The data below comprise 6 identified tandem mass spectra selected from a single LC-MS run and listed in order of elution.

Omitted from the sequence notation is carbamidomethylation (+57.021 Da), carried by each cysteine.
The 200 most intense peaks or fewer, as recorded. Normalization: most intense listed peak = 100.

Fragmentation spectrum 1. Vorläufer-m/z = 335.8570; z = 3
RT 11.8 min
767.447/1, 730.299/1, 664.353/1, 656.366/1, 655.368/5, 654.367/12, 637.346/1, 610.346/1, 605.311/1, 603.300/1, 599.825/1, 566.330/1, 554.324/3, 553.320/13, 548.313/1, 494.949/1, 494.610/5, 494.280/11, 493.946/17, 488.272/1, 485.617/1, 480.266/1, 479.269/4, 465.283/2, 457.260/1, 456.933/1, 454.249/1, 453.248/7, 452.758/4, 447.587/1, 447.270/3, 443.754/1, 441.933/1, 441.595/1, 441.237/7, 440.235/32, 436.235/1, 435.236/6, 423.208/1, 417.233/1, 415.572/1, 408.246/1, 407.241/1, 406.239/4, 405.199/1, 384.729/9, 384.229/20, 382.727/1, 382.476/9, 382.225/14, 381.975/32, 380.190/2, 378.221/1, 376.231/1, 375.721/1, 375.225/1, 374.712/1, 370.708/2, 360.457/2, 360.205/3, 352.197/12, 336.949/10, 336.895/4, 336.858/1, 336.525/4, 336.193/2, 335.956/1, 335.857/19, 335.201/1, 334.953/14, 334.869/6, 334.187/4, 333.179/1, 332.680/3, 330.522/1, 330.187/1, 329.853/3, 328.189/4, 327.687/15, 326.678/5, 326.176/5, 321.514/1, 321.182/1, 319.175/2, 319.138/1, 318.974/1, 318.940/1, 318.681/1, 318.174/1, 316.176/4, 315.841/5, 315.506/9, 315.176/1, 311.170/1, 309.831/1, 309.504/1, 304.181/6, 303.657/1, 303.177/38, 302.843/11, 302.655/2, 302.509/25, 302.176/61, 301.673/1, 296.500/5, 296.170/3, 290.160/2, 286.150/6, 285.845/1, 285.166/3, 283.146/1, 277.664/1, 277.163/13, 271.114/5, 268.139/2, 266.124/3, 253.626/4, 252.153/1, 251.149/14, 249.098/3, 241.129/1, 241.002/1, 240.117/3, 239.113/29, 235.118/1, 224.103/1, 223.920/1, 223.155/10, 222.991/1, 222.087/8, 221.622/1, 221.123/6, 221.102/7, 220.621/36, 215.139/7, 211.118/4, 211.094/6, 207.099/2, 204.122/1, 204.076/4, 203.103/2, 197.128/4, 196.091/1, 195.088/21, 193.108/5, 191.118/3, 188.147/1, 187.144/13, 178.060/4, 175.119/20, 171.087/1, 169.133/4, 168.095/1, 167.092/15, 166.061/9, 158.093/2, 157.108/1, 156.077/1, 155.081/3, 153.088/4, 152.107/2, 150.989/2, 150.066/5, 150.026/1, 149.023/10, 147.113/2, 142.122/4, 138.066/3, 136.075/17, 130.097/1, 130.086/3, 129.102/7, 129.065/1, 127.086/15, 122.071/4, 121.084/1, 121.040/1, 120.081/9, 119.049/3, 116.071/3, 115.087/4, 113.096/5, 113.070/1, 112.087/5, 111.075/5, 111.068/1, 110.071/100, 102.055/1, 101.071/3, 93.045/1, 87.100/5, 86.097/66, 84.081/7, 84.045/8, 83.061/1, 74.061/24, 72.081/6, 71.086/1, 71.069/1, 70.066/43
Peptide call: THLTLHQR [99%]
Peak annotations: 175.12 y_1, 440.24 y_3, 220.62 y_3(2+), 553.32 y_4, 277.16 y_4(2+), 654.37 y_5, 327.69 y_5(2+), 767.45 y_6, 384.23 y_6(2+), 452.76 y_7(2+), 302.18 y_7(3+), 239.11 b_2, 352.20 b_3, 453.25 b_4, 566.33 b_5, 157.11 y_1-H2O, 158.09 y_1-NH3, 285.17 y_2-H2O, 286.15 y_2-NH3, 423.21 y_3-NH3, 637.35 y_5-NH3, 318.68 y_5-H2O(2+), 319.18 y_5-NH3(2+), 375.23 y_6-H2O(2+), 443.75 y_7-H2O(2+), 221.10 b_2-H2O, 334.19 b_3-H2O, 435.24 b_4-H2O, 548.31 b_5-H2O, 74.06 a_1, 211.12 a_2, 329.85 prec-H2O(3+), 335.86 prec(3+), 187.14 int(LT-CO), 197.13 int(LT-H2O), 215.14 int(LT), 223.16 int(HL-CO), 251.15 int(HL), 266.12 int(HQ), 465.28 int(HLTL), 84.05 immonium Q-NH3, 86.10 immonium L/I, 101.07 immonium Q, 110.07 immonium H, 112.09 immonium R-NH3, 87.10 immonium L/I isotope, 111.08 immonium H isotope, 188.15 int(LT-CO) isotope, 221.12 y_3(2+) isotope, 221.62 y_3(2+) 2nd isotope, 240.12 b_2 isotope, 252.15 int(HL) isotope, 277.66 y_4(2+) isotope, 302.51 y_7(3+) isotope, 302.84 y_7(3+) 2nd isotope, 328.19 y_5(2+) isotope, 330.19 prec-H2O(3+) isotope, 330.52 prec-H2O(3+) 2nd isotope, 336.19 prec(3+) isotope, 384.73 y_6(2+) isotope, 441.24 y_3 isotope, 454.25 b_4 isotope, 554.32 y_4 isotope, 655.37 y_5 isotope, 656.37 y_5 2nd isotope

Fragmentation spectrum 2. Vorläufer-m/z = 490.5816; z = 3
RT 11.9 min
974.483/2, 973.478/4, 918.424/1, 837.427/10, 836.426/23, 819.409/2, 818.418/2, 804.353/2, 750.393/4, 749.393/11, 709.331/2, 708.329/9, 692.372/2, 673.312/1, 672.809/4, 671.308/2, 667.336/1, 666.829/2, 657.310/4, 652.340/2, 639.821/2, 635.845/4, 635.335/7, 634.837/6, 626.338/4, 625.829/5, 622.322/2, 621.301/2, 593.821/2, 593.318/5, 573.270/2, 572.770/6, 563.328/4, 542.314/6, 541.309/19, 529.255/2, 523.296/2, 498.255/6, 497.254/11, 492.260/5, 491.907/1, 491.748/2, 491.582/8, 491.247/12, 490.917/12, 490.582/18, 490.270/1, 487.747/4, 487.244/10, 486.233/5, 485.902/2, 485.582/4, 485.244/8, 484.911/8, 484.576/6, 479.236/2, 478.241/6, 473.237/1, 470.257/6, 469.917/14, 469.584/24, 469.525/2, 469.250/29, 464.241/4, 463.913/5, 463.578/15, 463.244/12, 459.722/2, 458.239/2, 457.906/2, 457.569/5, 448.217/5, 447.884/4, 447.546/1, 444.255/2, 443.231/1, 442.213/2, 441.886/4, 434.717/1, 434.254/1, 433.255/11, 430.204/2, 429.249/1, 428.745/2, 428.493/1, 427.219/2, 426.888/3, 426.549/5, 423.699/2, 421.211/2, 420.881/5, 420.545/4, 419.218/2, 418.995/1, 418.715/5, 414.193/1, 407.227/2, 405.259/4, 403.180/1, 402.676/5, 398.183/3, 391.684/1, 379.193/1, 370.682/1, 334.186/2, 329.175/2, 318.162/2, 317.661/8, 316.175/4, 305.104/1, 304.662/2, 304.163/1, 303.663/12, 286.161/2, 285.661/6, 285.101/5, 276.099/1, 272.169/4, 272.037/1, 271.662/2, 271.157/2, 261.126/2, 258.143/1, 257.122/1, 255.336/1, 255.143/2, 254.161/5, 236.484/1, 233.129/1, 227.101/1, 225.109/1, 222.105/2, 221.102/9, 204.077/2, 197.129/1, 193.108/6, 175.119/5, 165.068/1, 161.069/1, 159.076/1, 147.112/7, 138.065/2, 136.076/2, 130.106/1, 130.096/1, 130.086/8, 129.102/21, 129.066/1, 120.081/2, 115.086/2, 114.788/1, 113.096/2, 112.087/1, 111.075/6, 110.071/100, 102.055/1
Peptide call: HM[+15.9949]LVHSGERPYK [99%]
Peak annotations: 147.11 y_1, 407.23 y_3, 563.33 y_4, 692.37 y_5, 749.39 y_6, 836.43 y_7, 418.72 y_7(2+), 973.48 y_8, 487.24 y_8(2+), 593.32 y_10(2+), 666.83 y_11(2+), 285.10 b_2, 398.18 b_3, 497.25 b_4, 317.66 b_5(2+), 129.10 y_1-H2O, 130.09 y_1-NH3, 818.42 y_7-H2O, 819.41 y_7-NH3, 478.24 y_8-H2O(2+), 634.84 y_11-CH4SO(2+), 221.10 b_2-CH4SO, 334.19 b_3-CH4SO, 433.26 b_4-CH4SO, 479.24 b_4-H2O, 469.25 prec-CH4SO(3+), 484.58 prec-H2O(3+), 484.91 prec-NH3(3+), 490.58 prec(3+), 233.13 int(M[+15.9949]L-CO), 254.16 int(RP), 261.13 int(M[+15.9949]L), 430.20 int(SGER), 102.06 immonium E, 110.07 immonium H, 112.09 immonium R-NH3, 136.08 immonium Y, 111.08 immonium H isotope, 130.11 y_1-H2O isotope, 222.11 b_2-CH4SO isotope, 318.16 b_5(2+) isotope, 419.22 y_7(2+) isotope, 469.58 prec-CH4SO(3+) isotope, 469.92 prec-CH4SO(3+) 2nd isotope, 485.24 prec-NH3(3+) isotope, 485.58 prec-NH3(3+) 2nd isotope, 487.75 y_8(2+) isotope, 490.92 prec(3+) isotope, 491.25 prec(3+) 2nd isotope, 491.58 prec(3+) 3rd isotope, 498.26 b_4 isotope, 593.82 y_10(2+) isotope, 635.34 y_11-CH4SO(2+) isotope, 667.34 y_11(2+) isotope, 750.39 y_6 isotope, 837.43 y_7 isotope, 974.48 y_8 isotope

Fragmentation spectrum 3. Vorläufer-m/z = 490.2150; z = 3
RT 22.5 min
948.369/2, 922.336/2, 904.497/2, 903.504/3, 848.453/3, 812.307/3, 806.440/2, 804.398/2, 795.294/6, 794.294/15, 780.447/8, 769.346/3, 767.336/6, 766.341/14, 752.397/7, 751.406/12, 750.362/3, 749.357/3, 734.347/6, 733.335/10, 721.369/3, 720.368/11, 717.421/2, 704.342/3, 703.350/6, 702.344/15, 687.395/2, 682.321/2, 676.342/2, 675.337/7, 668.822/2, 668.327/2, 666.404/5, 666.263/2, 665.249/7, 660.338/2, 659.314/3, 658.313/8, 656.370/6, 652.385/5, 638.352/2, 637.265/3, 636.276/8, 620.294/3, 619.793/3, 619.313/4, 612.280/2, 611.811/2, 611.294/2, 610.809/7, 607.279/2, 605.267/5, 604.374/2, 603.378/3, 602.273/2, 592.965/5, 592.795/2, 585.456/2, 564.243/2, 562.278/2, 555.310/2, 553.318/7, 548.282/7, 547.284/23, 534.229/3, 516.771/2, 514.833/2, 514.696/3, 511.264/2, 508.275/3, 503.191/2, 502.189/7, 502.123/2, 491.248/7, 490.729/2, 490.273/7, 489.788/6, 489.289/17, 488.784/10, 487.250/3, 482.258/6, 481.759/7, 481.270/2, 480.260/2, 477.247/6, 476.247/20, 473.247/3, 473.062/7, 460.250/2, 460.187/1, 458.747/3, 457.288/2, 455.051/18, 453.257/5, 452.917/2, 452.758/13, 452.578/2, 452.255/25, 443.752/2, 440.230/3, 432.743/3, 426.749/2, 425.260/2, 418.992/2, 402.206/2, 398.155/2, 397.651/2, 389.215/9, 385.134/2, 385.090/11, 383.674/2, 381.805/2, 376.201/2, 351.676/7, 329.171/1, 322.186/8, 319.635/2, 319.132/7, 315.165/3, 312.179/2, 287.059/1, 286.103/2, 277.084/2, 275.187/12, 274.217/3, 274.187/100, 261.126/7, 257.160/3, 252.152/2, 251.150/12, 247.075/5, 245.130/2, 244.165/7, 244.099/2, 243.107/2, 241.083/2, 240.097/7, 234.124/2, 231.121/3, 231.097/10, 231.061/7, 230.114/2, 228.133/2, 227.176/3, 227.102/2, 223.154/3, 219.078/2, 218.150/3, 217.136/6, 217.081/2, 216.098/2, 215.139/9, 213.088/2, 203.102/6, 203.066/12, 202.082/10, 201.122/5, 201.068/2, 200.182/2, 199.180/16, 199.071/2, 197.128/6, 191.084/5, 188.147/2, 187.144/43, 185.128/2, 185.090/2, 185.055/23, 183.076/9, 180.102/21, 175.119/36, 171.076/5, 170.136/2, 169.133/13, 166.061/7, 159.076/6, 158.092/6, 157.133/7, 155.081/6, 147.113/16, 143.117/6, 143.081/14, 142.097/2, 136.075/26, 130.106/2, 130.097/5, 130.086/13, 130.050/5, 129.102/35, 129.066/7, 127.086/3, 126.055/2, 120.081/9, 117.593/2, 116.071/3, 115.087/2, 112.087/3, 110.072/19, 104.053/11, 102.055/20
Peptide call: DDDRYEQASDVR [99%]
Peak annotations: 175.12 y_1, 274.19 y_2, 389.22 y_3, 476.25 y_4, 547.28 y_5, 675.34 y_6, 562.28 y_9(2+), 619.79 y_10(2+), 231.06 b_2, 502.19 b_4, 665.25 b_5, 794.29 b_6, 397.65 b_6(2+), 158.09 y_1-NH3, 257.16 y_2-NH3, 230.11 y_4-NH3(2+), 658.31 y_6-NH3, 329.17 y_6-H2O(2+), 203.07 a_2, 564.24 int(DRYE), 102.06 immonium E, 112.09 immonium R-NH3, 136.08 immonium Y, 477.25 y_4 isotope, 503.19 b_4 isotope, 548.28 y_5 isotope, 620.29 y_10(2+) isotope, 659.31 y_6-NH3 isotope, 676.34 y_6 isotope, 795.29 b_6 isotope

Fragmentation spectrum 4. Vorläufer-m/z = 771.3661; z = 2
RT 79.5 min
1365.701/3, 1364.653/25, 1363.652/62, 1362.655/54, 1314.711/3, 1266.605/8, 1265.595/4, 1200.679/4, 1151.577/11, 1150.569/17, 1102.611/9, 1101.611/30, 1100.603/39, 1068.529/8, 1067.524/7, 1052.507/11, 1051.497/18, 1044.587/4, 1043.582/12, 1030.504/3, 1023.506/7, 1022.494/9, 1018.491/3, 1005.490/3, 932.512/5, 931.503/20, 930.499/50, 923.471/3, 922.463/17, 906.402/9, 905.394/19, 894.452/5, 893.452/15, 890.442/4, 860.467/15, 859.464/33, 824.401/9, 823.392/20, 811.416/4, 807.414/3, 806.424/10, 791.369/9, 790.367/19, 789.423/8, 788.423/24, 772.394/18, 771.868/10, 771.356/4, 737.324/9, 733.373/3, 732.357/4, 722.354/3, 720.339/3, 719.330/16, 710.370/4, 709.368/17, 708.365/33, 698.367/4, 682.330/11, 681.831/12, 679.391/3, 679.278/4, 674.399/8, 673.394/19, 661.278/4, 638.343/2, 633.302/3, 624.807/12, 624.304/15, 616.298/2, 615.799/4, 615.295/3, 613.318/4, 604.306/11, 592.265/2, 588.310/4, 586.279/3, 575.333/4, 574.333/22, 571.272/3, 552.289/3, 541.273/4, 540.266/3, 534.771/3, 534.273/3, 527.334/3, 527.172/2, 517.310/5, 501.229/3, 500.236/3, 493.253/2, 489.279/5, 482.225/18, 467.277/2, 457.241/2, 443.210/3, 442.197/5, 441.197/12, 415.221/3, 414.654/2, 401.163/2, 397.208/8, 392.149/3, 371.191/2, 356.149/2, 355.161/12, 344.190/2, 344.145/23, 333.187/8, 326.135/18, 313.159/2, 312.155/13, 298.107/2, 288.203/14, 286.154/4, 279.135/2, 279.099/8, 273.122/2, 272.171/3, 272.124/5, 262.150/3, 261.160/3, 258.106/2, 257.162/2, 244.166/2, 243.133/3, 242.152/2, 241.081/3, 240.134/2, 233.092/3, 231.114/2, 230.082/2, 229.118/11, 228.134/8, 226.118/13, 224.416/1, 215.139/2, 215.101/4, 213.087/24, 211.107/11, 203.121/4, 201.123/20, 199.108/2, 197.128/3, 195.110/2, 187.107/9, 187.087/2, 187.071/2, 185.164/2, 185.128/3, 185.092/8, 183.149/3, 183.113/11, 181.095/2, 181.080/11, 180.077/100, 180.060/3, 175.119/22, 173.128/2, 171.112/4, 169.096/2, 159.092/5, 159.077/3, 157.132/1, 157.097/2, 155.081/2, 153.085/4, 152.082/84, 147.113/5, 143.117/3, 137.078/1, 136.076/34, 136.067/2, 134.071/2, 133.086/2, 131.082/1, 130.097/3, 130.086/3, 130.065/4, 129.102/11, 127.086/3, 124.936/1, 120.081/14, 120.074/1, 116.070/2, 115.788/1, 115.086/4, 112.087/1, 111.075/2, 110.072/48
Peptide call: [+42.0106]-HPDVEVDGFSELR [99%]
Peak annotations: 175.12 y_1, 288.20 y_2, 708.37 y_6, 823.39 y_7, 922.46 y_8, 1051.50 y_9, 1150.57 y_10, 1265.60 y_11, 633.30 y_11(2+), 1362.66 y_12, 681.83 y_12(2+), 180.08 b_1, 392.15 b_3, 719.33 b_6, 624.30 y_11-H2O(2+), 152.08 a_1, 272.12 int(VDG), 312.16 int(PDV), 326.14 int(DVE-H2O), 344.15 int(DVE), 401.16 int(EVDG), 441.20 int(PDVE), 443.21 int(DVEV), 540.27 int(PDVEV), 110.07 immonium H, 112.09 immonium R-NH3, 120.08 immonium F, 111.08 immonium H isotope, 153.09 a_1 isotope, 181.08 b_1 isotope, 313.16 int(PDV) isotope, 442.20 int(PDVE) isotope, 624.81 y_11-H2O(2+) isotope, 682.33 y_12(2+) isotope, 709.37 y_6 isotope, 710.37 y_6 2nd isotope, 720.34 b_6 isotope, 824.40 y_7 isotope, 923.47 y_8 isotope, 1052.51 y_9 isotope, 1151.58 y_10 isotope, 1363.65 y_12 isotope, 1364.65 y_12 2nd isotope

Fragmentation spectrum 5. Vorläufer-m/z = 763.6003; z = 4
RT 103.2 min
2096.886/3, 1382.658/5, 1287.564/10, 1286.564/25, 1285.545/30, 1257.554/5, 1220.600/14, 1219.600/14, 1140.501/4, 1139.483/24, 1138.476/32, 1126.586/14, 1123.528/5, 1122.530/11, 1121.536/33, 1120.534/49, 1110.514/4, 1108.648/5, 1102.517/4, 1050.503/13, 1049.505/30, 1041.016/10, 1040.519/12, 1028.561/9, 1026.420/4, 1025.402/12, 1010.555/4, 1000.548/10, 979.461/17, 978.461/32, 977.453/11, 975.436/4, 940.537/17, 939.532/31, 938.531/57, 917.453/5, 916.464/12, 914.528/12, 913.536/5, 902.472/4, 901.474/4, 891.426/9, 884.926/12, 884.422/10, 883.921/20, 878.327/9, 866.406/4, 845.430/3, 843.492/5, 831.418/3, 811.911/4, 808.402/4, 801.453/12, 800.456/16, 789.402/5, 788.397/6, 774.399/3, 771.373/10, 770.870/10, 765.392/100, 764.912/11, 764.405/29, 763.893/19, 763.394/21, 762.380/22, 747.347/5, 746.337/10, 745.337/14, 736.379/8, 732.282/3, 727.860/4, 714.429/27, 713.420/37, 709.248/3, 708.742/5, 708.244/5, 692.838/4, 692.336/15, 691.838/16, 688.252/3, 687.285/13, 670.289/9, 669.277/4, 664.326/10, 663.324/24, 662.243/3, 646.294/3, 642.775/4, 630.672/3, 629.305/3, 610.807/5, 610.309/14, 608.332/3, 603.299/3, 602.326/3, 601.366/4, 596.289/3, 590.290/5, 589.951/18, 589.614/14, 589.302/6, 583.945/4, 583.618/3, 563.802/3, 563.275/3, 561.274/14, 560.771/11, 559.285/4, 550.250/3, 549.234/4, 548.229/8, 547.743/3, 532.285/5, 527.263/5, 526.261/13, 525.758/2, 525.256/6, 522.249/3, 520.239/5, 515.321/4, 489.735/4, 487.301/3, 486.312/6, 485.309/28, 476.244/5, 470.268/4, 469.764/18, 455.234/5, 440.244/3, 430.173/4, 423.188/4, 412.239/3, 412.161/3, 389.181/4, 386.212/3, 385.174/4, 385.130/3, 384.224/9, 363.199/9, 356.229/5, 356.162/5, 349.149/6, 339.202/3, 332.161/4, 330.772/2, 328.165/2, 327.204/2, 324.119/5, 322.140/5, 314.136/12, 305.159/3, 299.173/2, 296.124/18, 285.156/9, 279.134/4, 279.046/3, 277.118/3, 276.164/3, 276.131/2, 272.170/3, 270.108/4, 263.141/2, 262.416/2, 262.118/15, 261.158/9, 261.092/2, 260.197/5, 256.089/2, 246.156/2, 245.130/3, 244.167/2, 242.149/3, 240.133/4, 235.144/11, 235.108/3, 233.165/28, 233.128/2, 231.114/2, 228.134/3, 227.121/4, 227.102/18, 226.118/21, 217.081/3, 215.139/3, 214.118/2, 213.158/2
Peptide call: FLAEYHDDFFPESAYVAASEVHYSTR [99%]
Peak annotations: 276.16 y_2, 363.20 y_3, 526.26 y_4, 663.32 y_5, 332.16 y_5(2+), 891.43 y_7, 978.46 y_8, 489.74 y_8(2+), 1049.51 y_9, 525.26 y_9(2+), 1120.53 y_10, 560.77 y_10(2+), 1219.60 y_11, 610.31 y_11(2+), 1382.66 y_12, 691.84 y_12(2+), 770.87 y_14(2+), 883.92 y_16(2+), 589.61 y_16(3+), 261.16 b_2, 1138.48 b_9, 1285.55 b_10, 646.29 y_5-NH3, 1102.52 y_10-H2O, 233.17 a_2, 1257.55 a_10, 242.15 int(VAA), 296.12 int(PES-H2O), 314.14 int(PES), 322.14 int(SAY), 412.16 int(EYH-H2O), 430.17 int(EYH), 525.76 y_9(2+) isotope, 527.26 y_4 isotope, 561.27 y_10(2+) isotope, 589.95 y_16(3+) isotope, 590.29 y_16(3+) 2nd isotope, 610.81 y_11(2+) isotope, 664.33 y_5 isotope, 692.34 y_12(2+) isotope, 692.84 y_12(2+) 2nd isotope, 771.37 y_14(2+) isotope, 884.42 y_16(2+) isotope, 884.93 y_16(2+) 2nd isotope, 979.46 y_8 isotope, 1050.50 y_9 isotope, 1121.54 y_10 isotope, 1122.53 y_10 2nd isotope, 1123.53 y_10 3rd isotope, 1139.48 b_9 isotope, 1220.60 y_11 isotope

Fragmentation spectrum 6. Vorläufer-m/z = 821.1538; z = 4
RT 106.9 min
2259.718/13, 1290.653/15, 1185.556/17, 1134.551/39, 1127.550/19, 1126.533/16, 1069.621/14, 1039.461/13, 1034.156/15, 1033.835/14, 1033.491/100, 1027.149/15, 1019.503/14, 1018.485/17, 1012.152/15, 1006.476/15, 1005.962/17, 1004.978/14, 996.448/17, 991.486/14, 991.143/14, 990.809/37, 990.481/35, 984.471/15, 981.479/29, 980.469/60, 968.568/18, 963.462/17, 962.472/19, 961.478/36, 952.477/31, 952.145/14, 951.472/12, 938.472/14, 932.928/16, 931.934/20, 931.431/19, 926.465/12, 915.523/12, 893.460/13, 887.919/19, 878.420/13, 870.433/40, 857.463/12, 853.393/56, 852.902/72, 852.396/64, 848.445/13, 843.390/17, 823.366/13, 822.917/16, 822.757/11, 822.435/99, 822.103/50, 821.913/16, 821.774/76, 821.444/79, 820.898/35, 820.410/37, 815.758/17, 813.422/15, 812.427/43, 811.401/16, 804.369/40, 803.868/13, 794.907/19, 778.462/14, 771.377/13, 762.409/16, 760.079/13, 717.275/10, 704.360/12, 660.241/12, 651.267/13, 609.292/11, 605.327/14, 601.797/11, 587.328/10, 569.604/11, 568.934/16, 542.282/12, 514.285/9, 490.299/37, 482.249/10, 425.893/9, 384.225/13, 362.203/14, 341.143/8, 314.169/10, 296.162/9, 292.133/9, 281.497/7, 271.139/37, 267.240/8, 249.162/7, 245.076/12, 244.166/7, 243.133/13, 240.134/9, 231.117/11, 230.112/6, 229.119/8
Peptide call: ALEDLVDFKELFSAPGHTEESM[+15.9949]TIDKNTK [90%]
Peak annotations: 362.20 y_3, 490.30 y_4, 605.33 y_5, 803.87 y_14(2+), 852.40 y_15(2+), 887.92 y_16(2+), 931.43 y_17(2+), 1004.98 y_18(2+), 314.17 b_3, 542.28 b_5, 1012.15 b_27(3+), 843.39 y_15-H2O(2+), 996.45 y_18-NH3(2+), 296.16 b_3-H2O, 926.47 b_17-H2O(2+), 514.29 a_5, 852.90 y_15(2+) isotope, 931.93 y_17(2+) isotope

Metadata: Sample from Homo sapiens. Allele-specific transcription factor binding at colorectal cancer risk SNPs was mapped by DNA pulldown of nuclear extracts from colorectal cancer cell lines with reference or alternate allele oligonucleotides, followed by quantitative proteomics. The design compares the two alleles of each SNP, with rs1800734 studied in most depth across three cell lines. Sample conditions: strain: SNU175. Digested with trypsin. Fragmentation: HCD.